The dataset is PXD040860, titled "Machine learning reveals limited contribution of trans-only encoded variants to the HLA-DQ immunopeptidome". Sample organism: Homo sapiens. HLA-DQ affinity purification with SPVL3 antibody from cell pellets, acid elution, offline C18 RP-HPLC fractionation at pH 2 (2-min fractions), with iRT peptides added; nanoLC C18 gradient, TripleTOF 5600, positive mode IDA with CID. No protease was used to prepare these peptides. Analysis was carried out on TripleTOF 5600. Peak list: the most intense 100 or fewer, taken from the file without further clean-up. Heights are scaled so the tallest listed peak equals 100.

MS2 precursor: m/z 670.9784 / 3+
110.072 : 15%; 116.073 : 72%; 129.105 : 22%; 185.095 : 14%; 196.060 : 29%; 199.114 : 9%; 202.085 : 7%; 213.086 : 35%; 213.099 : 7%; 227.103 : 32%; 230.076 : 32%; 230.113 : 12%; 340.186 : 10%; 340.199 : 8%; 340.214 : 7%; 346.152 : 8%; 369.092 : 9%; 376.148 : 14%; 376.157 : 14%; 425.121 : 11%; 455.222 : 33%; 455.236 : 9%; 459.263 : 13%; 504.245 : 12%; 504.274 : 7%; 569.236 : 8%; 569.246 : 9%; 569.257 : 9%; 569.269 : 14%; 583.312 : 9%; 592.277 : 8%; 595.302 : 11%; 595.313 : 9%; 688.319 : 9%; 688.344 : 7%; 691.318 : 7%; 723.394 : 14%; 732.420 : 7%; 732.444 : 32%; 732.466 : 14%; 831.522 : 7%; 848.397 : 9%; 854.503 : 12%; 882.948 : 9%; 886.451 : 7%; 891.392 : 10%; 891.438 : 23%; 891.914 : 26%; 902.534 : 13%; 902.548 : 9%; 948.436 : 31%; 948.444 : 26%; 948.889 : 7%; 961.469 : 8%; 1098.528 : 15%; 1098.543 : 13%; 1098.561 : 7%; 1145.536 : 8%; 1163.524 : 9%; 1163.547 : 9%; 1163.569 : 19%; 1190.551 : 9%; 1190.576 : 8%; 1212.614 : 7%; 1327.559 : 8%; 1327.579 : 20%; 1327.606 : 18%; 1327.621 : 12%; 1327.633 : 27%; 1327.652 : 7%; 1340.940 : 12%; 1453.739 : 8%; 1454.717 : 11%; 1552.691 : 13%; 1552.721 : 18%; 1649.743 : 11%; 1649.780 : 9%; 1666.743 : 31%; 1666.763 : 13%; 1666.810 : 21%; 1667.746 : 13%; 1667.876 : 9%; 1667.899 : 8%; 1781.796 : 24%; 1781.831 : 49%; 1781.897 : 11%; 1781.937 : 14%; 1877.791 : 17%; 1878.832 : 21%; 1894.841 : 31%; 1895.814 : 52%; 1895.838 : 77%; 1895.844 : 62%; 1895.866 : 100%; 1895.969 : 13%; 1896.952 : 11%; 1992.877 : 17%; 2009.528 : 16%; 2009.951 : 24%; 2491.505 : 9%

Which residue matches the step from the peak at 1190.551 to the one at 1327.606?
The gap equals 137.055 and corresponds to histidine (H), which has a residue mass of 137.059.

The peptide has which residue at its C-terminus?
Residue: proline (P).

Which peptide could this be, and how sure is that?
DNPDYKGTWIHPEIDNP
Certainty: 99%

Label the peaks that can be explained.
m/z 110.072: immonium H
m/z 202.085: a2
m/z 213.086: y2-17
m/z 230.076: b2
m/z 230.113: y2
m/z 340.186: PEI internal
m/z 376.148: PDY internal
m/z 504.245: PDYK internal
m/z 569.257: y5-18
m/z 891.392: b8
m/z 891.438: y15^2
m/z 948.436: b16^2
m/z 948.444: y16^2
m/z 1190.551: b10
m/z 1327.606: b11
m/z 1552.721: y13-17
m/z 1649.743: b14-17
m/z 1666.763: b14
m/z 1781.796: b15
m/z 1781.831: y15
m/z 1878.832: b16-17
m/z 1895.866: b16

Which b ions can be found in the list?
b2, b8, b10, b11, b14, b15 and b16.

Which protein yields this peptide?
Calreticulin (CALR, P27797), residues 281 to 297.